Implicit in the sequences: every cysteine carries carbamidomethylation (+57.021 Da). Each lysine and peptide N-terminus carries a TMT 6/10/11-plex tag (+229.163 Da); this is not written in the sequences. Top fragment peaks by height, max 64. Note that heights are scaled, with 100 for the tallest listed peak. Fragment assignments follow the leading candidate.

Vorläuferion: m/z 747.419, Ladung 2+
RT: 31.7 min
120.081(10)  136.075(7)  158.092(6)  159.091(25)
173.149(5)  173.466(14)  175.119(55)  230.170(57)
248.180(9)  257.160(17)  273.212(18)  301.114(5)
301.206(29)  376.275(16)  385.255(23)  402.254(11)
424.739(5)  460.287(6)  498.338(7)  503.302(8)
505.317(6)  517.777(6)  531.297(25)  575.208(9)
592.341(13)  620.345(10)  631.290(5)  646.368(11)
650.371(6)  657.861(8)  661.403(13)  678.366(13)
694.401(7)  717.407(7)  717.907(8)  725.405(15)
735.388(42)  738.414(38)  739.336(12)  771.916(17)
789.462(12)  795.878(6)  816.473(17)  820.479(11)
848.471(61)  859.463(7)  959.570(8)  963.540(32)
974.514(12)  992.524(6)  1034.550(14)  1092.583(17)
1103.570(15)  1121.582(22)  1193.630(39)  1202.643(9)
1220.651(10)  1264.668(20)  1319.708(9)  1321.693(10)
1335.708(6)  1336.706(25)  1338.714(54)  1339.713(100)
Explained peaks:
175.119: y1
460.287: y4
646.368: y5
816.473: y7
963.540: y8
1092.583: y9
1193.630: y10
301.206: b1
402.254: b2
531.297: b3
678.366: b4
735.388: b5
848.471: b6
1034.550: b7
1121.582: b8
1220.651: b9
1319.708: b10
158.092: y1-NH3
257.160: y2-NH3
1103.570: b8-H2O
1202.643: b9-H2O
273.212: a1
503.302: a3
650.371: a4
820.479: a6
738.414: p-H2O 2+
120.081: imm(F)
159.091: imm(W)
230.170: tag ion
Proposed sequence: ATEFGIWSVVR, 99%
Molecular formula: C67[13C]4H109N16[15N]O18
Explained intensity: 56%
Bond coverage: 10 of 10
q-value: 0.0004
Source protein: alpha-1,3-glucan synthase (CTHT_0020670, G0S3E0)
Location: 610-620
Taxon: Chaetomium thermophilum
Measured neutral mass: 1492.823 Da

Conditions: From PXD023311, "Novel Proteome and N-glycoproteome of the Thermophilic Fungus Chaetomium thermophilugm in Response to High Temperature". Material from Thermochaetoides thermophila was analysed. The proteins were cleaved with trypsin. Setup: Q Exactive Plus, HCD.